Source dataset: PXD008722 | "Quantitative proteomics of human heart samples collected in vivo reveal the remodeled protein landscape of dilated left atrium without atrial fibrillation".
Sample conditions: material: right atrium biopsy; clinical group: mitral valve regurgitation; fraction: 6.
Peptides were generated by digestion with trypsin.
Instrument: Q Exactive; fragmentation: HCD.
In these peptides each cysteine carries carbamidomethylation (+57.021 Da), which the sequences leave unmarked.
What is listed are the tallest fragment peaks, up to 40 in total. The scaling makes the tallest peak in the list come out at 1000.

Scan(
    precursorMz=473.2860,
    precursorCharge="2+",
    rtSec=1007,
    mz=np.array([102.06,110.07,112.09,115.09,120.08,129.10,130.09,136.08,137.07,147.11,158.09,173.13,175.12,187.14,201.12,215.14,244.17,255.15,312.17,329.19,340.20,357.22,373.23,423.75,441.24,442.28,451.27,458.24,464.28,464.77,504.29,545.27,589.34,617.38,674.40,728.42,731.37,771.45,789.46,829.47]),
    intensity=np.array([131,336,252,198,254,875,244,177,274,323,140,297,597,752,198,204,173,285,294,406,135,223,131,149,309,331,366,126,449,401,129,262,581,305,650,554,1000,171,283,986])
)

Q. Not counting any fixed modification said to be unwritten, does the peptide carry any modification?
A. Negative.

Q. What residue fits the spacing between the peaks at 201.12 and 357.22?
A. A difference of 156.10 is observed; it matches arginine (R), residue mass 156.10.

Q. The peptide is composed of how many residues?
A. Length: 8 residues.

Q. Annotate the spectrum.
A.
112.09: imm R-NH3
120.08: imm F
158.09: y1-NH3
173.13: a2
175.12: y1
201.12: b2
255.15: y2-NH3
312.17: y3-NH3
329.19: y3
340.20: b3-NH3
357.22: b3
373.23: y6++
423.75: y7++
442.28: y4
464.28: parent-H2O++
464.77: parent-NH3++
504.29: b4
589.34: y5
617.38: b5
674.40: b6
728.42: y6-NH3
771.45: b7
829.47: y7-NH3

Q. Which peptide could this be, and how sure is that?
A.
- VTRFLGPR, 99%

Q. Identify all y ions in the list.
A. y1, y3, y4, y5, y6 and y7.

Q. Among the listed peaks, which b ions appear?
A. b2, b3, b4, b5, b6 and b7.